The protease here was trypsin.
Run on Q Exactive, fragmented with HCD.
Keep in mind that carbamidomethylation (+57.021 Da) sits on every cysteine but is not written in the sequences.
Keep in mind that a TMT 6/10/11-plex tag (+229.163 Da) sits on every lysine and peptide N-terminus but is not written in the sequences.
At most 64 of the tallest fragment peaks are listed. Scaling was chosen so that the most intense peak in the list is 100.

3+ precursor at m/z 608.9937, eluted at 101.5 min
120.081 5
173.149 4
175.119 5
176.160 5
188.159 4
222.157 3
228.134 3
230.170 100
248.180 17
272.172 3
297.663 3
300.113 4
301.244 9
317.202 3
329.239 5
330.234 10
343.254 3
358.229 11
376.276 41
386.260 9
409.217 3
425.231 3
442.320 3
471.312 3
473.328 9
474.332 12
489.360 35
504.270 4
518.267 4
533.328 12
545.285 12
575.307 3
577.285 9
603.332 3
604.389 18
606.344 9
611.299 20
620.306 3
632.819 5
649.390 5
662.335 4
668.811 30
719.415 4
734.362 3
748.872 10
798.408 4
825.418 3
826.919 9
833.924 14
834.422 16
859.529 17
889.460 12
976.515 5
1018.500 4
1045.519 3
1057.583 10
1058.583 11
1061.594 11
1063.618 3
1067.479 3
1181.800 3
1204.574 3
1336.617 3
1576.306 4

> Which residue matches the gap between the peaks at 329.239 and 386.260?
Difference 57.021, in line with glycine (G) (residue mass 57.021).

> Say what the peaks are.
[(376.28, "y1 +K"), (489.36, "y2 +L"), (604.39, "y3 +D"), (719.42, "y4 +D"), (976.52, "y7 +GEA"), (748.87, "y11^2"), (329.24, "b1 +V"), (386.26, "b2 +G"), (533.33, "b3 +F"), (425.23, "b5^2 +CR"), (518.27, "b7^2 +GE"), (611.30, "b9^2 +AD"), (1336.62, "b10 +D"), (668.81, "b10^2"), (889.46, "b6-17"), (1018.50, "b7-17"), (301.24, "a1"), (120.08, "imm. F"), (230.17, "whole tag")]

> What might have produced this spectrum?
#1 VGFCRGEADDLK - 99%

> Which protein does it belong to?
Nidogen-2 (NID2, Q14112), residues 225 to 236.